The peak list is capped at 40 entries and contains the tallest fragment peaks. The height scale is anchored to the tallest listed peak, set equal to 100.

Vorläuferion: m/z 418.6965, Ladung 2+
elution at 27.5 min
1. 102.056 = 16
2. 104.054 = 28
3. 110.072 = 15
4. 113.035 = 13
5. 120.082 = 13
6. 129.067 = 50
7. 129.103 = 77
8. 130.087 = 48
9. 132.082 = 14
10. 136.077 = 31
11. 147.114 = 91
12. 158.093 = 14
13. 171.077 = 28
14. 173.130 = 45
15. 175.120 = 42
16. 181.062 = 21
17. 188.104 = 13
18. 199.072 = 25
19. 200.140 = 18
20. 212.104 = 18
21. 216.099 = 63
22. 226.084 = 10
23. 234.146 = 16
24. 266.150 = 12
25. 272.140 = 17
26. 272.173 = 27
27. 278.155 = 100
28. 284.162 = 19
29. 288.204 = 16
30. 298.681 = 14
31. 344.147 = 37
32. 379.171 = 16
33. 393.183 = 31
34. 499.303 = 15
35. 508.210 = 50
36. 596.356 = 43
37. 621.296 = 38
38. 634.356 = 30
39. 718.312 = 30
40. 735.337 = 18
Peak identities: 104.054 (imm(M)), 129.103 (y1-H2O), 130.087 (y1-NH3), 147.114 (y1), 188.104 (a2), 199.072 (b2-NH3), 216.099 (b2), 278.155 (y2), 344.147 (int(IDD)), 393.183 (y3), 508.210 (y4), 621.296 (y5), 718.312 (y6-NH3), 735.337 (y6)
Leading candidate: TNIDDMK - secure
PTMs: none; Formula: C33H57N9O14S; Monoisotopic mass: 835.3746 Da; Observed mass: 835.378 Da; Order not fixed by the main ion series: none

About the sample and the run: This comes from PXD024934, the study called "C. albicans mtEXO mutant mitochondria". The sample was obtained from Candida albicans. Experimental condition: material: isolated mitochondria; extract: FASP trypsin digest. The protein sample was treated with trypsin for digestion. Precursors were fragmented using HCD; instrument: LTQ Orbitrap Elite.